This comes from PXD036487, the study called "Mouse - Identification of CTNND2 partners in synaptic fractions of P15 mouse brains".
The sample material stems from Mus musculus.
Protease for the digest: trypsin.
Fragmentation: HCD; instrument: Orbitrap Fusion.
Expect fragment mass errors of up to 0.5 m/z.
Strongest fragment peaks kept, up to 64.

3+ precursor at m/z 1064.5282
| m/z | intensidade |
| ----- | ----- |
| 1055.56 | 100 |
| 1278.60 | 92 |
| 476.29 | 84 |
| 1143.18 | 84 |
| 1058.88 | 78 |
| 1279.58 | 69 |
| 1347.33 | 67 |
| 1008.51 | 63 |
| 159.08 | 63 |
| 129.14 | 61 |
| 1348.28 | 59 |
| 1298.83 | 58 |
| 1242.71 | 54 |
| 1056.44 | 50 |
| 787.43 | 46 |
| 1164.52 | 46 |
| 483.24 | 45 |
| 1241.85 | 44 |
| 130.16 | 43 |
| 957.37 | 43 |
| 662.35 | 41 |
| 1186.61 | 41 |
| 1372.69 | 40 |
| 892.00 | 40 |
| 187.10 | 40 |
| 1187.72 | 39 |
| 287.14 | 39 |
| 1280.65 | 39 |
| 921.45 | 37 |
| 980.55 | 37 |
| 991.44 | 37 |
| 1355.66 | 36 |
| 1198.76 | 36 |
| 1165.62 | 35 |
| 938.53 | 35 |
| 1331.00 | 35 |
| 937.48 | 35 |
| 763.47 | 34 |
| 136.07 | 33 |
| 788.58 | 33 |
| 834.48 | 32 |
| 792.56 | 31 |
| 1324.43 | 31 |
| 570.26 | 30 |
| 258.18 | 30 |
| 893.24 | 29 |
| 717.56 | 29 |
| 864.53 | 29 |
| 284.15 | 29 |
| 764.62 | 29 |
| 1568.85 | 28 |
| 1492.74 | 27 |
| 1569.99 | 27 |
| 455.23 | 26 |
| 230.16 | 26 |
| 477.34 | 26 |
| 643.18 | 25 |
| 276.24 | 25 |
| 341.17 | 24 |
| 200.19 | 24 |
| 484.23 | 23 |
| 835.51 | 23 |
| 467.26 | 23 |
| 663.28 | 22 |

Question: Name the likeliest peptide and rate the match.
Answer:
1) AQSPVSGPNVAFQTDVTTLNDQSATSVSLEK - 99%

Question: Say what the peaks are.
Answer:
y1-H2O	129.14
b2	200.19
y2-H2O	258.18
y2	276.24
b3	287.14
a5	455.23
y4	476.29
y4 M+1	477.34
b5	483.24
b6	570.26
y6	662.35
y6 M+1	663.28
y7	763.47
y8	834.48
b18-H2O++	892.00
y9	921.45
b10	937.48
b19++	957.37
b11-NH3	991.44
b11	1008.51
precursor-H2O+++	1058.88
y11	1164.52
y11 M+1	1165.62
y12	1278.60
y12 M+1	1279.58
y26++	1355.66
y14	1492.74